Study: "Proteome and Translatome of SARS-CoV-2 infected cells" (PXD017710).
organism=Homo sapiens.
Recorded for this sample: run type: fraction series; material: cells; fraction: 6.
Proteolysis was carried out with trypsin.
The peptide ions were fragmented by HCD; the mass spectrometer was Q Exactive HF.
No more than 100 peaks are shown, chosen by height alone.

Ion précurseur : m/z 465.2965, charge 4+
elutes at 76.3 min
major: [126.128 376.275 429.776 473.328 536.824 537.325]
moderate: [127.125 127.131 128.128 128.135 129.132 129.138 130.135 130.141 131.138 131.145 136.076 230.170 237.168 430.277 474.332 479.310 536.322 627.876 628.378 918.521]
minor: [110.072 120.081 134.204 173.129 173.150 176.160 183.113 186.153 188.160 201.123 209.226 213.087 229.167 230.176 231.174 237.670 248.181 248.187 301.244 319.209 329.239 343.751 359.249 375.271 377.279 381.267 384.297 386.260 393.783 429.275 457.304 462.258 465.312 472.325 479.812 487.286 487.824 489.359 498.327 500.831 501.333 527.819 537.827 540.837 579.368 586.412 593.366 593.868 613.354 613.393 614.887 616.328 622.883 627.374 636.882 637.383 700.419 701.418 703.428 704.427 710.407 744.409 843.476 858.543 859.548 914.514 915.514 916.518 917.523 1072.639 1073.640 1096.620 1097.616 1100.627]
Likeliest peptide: [TMT6plex]-VK[TMT6plex]GDVDISLPK[TMT6plex]
Estimated confidence: 0.90
Not ruled out: [TMT6plex]-VK[TMT6plex]GDVDVTLPK[TMT6plex] [0.10]
Another sequence also explains some of the peaks.
Chemical formula: C76[13C]12H151N16[15N]3O23
Theoretical neutral mass: 1857.1544 Da
Precursor mass error: +1.3 ppm
Matched intensity: 83%
Cleavages seen: 9 of 10
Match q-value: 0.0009
Measured neutral mass: 1857.157 Da
Order taken from the database: G3-D4
Peak assignments for the leading candidate:
- 126.128: reporter ion
- 127.125: reporter ion
- 127.131: reporter ion
- 128.128: reporter ion
- 128.135: reporter ion
- 129.132: reporter ion
- 129.138: reporter ion
- 130.135: reporter ion
- 130.141: reporter ion
- 131.138: reporter ion
- 131.145: reporter ion
- 173.129: int IS-28
- 183.113: int IS-18
- 201.123: int IS
- 230.170: whole tag
- 231.174: whole tag iso1
- 237.168: y2^2
- 237.670: y2^2 iso1
- 301.244: a1
- 329.239: b1
- 343.751: b2^2
- 359.249: y1-17
- 376.275: y1
- 377.279: y1 iso1
- 429.776: b4^2
- 430.277: b4^2 iso1
- 473.328: y2
- 474.332: y2 iso1
- 479.310: b5^2
- 479.812: b5^2 iso1
- 527.819: b6-18^2
- 536.824: b6^2
- 537.325: b6^2 iso1
- 537.827: b6^2 iso2
- 586.412: y3
- 593.366: b7^2
- 593.868: b7^2 iso1
- 627.876: b8-18^2
- 628.378: b8-18^2 iso1
- 636.882: b8^2
- 637.383: b8^2 iso1
- 858.543: b4
- 859.548: b4 iso1
- 1072.639: b6
- 1073.640: b6 iso1